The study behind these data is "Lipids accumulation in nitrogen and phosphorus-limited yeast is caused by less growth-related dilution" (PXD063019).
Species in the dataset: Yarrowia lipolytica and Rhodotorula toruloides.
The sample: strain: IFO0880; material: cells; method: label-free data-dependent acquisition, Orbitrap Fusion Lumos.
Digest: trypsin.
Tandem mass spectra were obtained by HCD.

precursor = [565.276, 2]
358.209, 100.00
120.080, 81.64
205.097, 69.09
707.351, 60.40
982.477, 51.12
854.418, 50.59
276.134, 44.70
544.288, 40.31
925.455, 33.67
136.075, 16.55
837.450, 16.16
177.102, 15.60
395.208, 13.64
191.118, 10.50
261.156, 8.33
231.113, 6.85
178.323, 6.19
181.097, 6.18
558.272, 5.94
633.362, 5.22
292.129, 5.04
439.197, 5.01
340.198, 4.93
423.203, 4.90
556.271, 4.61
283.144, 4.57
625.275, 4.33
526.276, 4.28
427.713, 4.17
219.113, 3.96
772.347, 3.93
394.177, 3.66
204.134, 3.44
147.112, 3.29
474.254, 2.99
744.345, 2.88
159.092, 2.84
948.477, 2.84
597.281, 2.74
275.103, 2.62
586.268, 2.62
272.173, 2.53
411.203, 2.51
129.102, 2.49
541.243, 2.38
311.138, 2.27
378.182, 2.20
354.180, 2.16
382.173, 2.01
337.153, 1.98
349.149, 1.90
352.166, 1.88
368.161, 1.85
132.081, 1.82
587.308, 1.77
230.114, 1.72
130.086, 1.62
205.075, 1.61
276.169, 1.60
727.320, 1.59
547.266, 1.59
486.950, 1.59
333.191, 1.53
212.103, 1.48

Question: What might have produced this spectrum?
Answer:
1. FGAFYWPGGK	secure

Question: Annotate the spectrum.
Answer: 120.08 is imm(F), 129.10 is y1-H2O, 130.09 is y1-NH3, 136.08 is imm(Y), 147.11 is y1, 159.09 is imm(W), 177.10 is a2, 191.12 is internal AF-CO, 204.13 is y2, 205.10 is b2, 212.10 is internal PGG, 219.11 is internal AF, 261.16 is y3, 276.13 is b3, 283.14 is internal FY-CO, 311.14 is internal FY, 340.20 is y4-H2O, 354.18 is y6^2+, 358.21 is y4, 382.17 is internal AFY, 395.21 is a4, 423.20 is b4, 427.71 is y7^2+, 439.20 is internal GAFY, 544.29 is y5, 556.27 is precursor-H2O^2+, 558.27 is a5, 586.27 is b5, 707.35 is y6, 744.35 is a6, 772.35 is b6, 854.42 is y7, 925.46 is y8, 982.48 is y9

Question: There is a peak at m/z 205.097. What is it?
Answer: m/z 205.097 = b2; the first 2 residues (FG), charge 1+.

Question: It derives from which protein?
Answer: Actin-like protein ARP6 (FGENESH: predicted gene_10.339, A0A0K3CR07, Rhodotorula toruloides), residues 471 to 480; number of other genes with the same peptide: 1.

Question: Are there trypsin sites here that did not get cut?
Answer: Missed sites: 0.